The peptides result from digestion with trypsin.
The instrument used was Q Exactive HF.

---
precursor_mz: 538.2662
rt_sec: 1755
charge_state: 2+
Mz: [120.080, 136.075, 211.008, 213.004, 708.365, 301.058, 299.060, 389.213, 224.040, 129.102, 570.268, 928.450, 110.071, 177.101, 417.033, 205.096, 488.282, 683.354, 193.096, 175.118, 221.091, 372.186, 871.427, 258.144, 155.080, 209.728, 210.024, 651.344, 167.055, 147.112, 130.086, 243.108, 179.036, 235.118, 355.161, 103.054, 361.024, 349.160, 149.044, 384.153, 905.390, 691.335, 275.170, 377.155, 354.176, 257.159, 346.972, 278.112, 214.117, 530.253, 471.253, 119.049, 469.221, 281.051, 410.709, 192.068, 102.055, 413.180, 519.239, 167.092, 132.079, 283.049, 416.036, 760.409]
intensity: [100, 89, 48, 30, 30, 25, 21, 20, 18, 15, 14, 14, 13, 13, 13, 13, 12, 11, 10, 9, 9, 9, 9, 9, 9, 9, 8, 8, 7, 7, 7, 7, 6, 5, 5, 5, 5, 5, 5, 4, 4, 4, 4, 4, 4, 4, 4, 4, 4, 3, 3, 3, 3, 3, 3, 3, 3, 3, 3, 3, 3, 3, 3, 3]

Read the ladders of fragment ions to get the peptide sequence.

The 2+ precursor ion, m/z 538.2662, has neutral mass 1074.518 Da.

Reading from the C-terminal end, the y series starts at water plus a proton (19.018):
y1 147.112: +128.094 = K
y2 275.170: +128.058 = Q
y3 389.213: +114.043 = N
y4 488.282: +99.069 = V
y5 651.344: +163.062 = Y
y6 708.365: +57.021 = G
y7 871.427: +163.062 = Y
y8 928.450: +57.023 = G
Intact peptide (MH+) less the final y ion: 147.08 = F

The matched peptide reads FGYGYVNQK and has a calculated mass of 1074.513 Da.

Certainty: 99%
Labelled peaks: 120.080 -> imm F | 129.102 -> y1-H2O | 130.086 -> y1-NH3 | 136.075 -> imm Y | 147.112 -> y1 | 177.101 -> a2 | 193.096 -> GY-CO internal | 205.096 -> b2 | 214.117 -> VN internal | 221.091 -> GY internal | 243.108 -> NQ internal | 257.159 -> y2-H2O | 258.144 -> y2-NH3 | 275.170 -> y2 | 278.112 -> GYG internal | 372.186 -> y3-NH3 | 384.153 -> YGY internal | 389.213 -> y3 | 471.253 -> y4-NH3 | 488.282 -> y4 | 651.344 -> y5 | 691.335 -> y6-NH3 | 708.365 -> y6 | 871.427 -> y7 | 928.450 -> y8